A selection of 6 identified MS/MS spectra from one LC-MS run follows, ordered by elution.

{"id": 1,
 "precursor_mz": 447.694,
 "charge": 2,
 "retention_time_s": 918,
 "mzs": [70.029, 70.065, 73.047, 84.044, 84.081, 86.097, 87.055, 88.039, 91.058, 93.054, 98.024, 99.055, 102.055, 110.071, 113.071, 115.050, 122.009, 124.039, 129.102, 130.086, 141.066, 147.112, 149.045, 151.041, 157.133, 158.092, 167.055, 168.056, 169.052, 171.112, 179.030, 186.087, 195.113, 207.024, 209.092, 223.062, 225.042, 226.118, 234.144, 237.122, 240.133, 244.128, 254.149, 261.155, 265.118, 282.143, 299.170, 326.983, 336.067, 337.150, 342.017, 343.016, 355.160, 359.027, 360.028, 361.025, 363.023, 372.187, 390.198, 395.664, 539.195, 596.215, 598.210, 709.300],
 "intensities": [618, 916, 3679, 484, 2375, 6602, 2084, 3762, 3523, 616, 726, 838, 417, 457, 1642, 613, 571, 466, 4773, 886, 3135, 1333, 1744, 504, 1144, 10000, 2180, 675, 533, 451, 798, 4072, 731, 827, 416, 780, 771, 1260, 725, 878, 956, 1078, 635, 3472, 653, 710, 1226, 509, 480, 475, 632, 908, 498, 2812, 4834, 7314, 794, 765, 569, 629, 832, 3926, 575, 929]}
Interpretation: NALGC[+45.9877]ENK
How sure: 0.90
Could also be: n/a
Peak identities: 147.11 y1; 261.16 y2; 390.20 y3; 539.20 y4; 596.22 y5; 709.30 y6; 186.09 b2; 299.17 b3; 129.10 y1-H2O; 130.09 y1-NH3; 244.13 y2-NH3; 372.19 y3-H2O; 282.14 b3-NH3; 87.06 a1; 158.09 a2; 336.07 GC[+45.9877]E internal; 84.04 Imm-E-H2O; 84.08 Imm-K-NH3; 86.10 Imm-L/I; 102.06 Imm-E

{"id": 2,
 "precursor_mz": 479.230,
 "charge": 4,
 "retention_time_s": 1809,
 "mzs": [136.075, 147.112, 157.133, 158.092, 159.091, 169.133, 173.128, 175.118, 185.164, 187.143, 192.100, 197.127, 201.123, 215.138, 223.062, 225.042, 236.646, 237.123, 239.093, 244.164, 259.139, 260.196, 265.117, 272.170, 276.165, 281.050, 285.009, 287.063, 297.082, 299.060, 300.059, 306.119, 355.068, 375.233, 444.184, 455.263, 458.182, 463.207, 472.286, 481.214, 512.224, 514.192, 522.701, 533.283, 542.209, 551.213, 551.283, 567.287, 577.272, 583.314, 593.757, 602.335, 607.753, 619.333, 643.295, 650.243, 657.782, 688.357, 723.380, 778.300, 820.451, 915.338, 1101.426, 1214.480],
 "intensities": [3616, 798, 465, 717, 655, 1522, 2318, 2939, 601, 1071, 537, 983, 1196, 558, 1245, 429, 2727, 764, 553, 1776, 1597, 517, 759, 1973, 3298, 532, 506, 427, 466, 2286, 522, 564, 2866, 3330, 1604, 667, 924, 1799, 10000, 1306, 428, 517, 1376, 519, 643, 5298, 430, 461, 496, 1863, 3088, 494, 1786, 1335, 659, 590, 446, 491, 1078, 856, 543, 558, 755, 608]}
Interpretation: YTC[+45.9877]HVQHEGLVEPVTR
How sure: 0.90
Could also be: n/a
Peak identities: 175.12 y1; 276.17 y2; 375.23 y3; 472.29 y4; 236.65 y4++; 265.12 b2; 650.24 b5; 778.30 b6; 458.18 b7++; 522.70 b8++; 1101.43 b9; 551.21 b9++; 607.75 b10++; 158.09 y1-NH3; 259.14 y2-NH3; 455.26 y4-NH3; 583.31 y5-H2O; 514.19 b8-NH3++; 542.21 b9-H2O++; 237.12 a2; 169.13 PV-CO internal; 173.13 VT-CO internal; 197.13 PV internal; 201.12 VT internal; 287.06 C[+45.9877]H internal; 136.08 Imm-Y

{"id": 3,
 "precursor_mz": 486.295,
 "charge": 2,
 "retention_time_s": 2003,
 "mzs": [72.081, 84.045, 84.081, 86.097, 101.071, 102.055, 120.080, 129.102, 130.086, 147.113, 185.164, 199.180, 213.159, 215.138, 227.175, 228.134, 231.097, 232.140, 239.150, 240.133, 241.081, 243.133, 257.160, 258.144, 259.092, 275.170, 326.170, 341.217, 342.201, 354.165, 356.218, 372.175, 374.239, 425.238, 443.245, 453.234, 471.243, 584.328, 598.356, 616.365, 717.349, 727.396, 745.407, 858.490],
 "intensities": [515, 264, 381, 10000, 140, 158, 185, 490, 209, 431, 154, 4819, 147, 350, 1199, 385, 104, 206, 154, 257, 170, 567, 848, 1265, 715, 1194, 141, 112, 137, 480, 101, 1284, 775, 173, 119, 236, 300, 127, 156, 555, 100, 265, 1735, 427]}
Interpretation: LLEELVQK
How sure: 0.98
Could also be: n/a
Residues whose order the peaks leave open: E4-L5
Peak identities: 147.11 y1; 275.17 y2; 374.24 y3; 616.37 y5; 745.41 y6; 858.49 y7; 227.18 b2; 356.22 b3; 129.10 y1-H2O; 130.09 y1-NH3; 257.16 y2-H2O; 258.14 y2-NH3; 727.40 y6-H2O; 199.18 a2; 185.16 LV-CO internal; 213.16 LV internal; 215.14 LE-CO internal; 228.13 VQ internal; 231.10 EE-CO internal; 241.08 EE-H2O internal; 243.13 LE internal; 259.09 EE internal; 341.22 LVQ internal; 342.20 ELV internal; 354.17 LEE-H2O internal; 372.18 LEE internal; 471.24 EELV internal; 72.08 Imm-V; 84.05 Imm-E-H2O; 84.08 Imm-K-NH3; 86.10 Imm-L/I; 101.07 Imm-Q; 102.06 Imm-E

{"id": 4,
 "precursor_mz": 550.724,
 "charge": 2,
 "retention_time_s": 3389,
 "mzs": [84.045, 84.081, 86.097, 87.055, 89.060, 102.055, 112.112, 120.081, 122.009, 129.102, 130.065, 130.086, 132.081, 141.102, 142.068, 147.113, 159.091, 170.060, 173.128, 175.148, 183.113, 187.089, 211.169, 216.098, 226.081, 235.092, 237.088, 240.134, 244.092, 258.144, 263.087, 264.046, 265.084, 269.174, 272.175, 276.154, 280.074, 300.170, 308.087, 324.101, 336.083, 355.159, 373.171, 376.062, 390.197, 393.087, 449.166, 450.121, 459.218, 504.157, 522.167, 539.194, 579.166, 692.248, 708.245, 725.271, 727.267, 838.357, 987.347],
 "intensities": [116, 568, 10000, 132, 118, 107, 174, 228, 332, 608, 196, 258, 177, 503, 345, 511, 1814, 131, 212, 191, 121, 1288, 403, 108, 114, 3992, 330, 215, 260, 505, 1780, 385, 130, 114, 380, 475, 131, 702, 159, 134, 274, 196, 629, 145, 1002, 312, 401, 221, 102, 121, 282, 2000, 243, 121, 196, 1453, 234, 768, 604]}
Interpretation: IC[+45.9877]LWC[+45.9877]NEK
How sure: 0.90
Could also be: n/a
Peak identities: 147.11 y1; 276.15 y2; 390.20 y3; 539.19 y4; 725.27 y5; 838.36 y6; 987.35 y7; 263.09 b2; 129.10 y1-H2O; 130.09 y1-NH3; 258.14 y2-H2O; 373.17 y3-NH3; 522.17 y4-NH3; 708.25 y5-NH3; 235.09 a2; 216.10 NE-CO internal; 226.08 NE-H2O internal; 244.09 NE internal; 264.05 C[+45.9877]N internal; 272.18 LW-CO internal; 300.17 LW internal; 308.09 WC[+45.9877]-CO internal; 336.08 WC[+45.9877] internal; 393.09 C[+45.9877]NE internal; 449.17 C[+45.9877]LW internal; 579.17 WC[+45.9877]NE internal; 84.05 Imm-E-H2O; 84.08 Imm-K-NH3; 86.10 Imm-L/I; 87.06 Imm-N; 102.06 Imm-E; 159.09 Imm-W

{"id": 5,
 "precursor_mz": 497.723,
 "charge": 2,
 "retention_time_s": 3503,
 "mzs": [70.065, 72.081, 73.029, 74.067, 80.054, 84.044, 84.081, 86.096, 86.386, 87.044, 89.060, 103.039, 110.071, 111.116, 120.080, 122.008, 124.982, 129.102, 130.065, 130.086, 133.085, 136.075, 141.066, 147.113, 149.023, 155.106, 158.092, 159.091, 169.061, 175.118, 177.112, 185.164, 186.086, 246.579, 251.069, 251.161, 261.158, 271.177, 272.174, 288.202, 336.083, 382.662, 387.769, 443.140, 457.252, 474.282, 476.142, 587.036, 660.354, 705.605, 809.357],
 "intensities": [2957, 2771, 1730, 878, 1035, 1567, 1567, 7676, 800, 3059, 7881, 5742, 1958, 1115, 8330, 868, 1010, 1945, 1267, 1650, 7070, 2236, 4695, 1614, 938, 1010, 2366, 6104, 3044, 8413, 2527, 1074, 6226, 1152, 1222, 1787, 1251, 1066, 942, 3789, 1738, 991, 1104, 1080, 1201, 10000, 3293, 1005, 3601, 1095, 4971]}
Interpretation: ANC[+45.9877]WWLR
How sure: 0.90
Could also be: n/a
Peak identities: 175.12 y1; 288.20 y2; 474.28 y3; 660.35 y4; 809.36 y5; 186.09 b2; 271.18 y2-NH3; 457.25 y3-NH3; 169.06 b2-NH3; 158.09 a2; 336.08 C[+45.9877]W internal; 86.10 Imm-L/I; 159.09 Imm-W

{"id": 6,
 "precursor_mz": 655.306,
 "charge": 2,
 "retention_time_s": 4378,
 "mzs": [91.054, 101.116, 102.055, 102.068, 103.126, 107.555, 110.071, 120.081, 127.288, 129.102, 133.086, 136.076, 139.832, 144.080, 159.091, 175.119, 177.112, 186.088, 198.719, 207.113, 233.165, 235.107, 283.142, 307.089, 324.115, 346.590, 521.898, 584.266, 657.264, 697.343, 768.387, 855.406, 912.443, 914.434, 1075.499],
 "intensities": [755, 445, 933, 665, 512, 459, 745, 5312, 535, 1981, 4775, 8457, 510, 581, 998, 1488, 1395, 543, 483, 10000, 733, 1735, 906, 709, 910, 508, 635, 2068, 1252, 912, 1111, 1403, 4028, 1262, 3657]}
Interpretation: SFYGSALFLC[+45.9877]R
How sure: 0.90
Could also be: n/a
Peak identities: 175.12 y1; 324.12 y2; 584.27 y4; 697.34 y5; 768.39 y6; 855.41 y7; 912.44 y8; 1075.50 y9; 235.11 b2; 307.09 y2-NH3; 207.11 a2; 120.08 Imm-F; 136.08 Imm-Y

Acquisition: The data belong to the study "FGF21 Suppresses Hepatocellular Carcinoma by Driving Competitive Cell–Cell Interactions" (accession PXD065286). This sample is of Canis lupus familiaris origin. Sample conditions: strain: MDCK; material: cells; genotype: FLAG-tagged ASK1 stable expression with tetracycline-inducible Scrib shRNA; extract: biotin switch, anti-FLAG immunoprecipitation of ASK1, trypsin digest. The protease here was trypsin. Instrument for these spectra: Q Exactive.